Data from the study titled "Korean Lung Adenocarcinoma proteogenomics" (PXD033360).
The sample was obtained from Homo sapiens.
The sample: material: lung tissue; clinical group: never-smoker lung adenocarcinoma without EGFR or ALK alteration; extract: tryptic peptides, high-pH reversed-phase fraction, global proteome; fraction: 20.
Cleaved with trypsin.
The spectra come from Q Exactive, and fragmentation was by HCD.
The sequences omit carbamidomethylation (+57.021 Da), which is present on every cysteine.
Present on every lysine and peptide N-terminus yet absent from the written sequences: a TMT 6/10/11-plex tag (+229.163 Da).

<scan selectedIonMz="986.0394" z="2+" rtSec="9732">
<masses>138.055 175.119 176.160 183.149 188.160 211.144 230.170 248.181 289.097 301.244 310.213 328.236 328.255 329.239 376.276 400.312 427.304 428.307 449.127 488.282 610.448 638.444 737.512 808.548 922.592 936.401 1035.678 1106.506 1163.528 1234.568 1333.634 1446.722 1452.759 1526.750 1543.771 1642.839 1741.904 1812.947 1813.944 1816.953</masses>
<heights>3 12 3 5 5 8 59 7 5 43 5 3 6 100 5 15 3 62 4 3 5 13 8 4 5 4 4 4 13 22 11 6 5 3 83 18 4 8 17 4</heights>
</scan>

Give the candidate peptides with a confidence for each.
{"VVPLVAGGICQCLAER": 0.99}

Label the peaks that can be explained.
175.12: y1 | 183.15: PL-CO internal | 211.14: PL internal | 230.17: tag ion | 289.10: CQ internal | 301.24: a1 | 310.21: VPL internal | 329.24: b1 | 400.31: a2 | 428.31: b2 | 449.13: CQC internal | 488.28: y4 | 610.45: a4 | 638.44: b4 | 737.51: b5 | 808.55: b6 | 922.59: b8 | 936.40: y7 | 1035.68: b9 | 1106.51: y9 | 1163.53: y10 | 1234.57: y11 | 1333.63: y12 | 1446.72: y13 | 1526.75: y14-NH3 | 1543.77: y14 | 1642.84: y15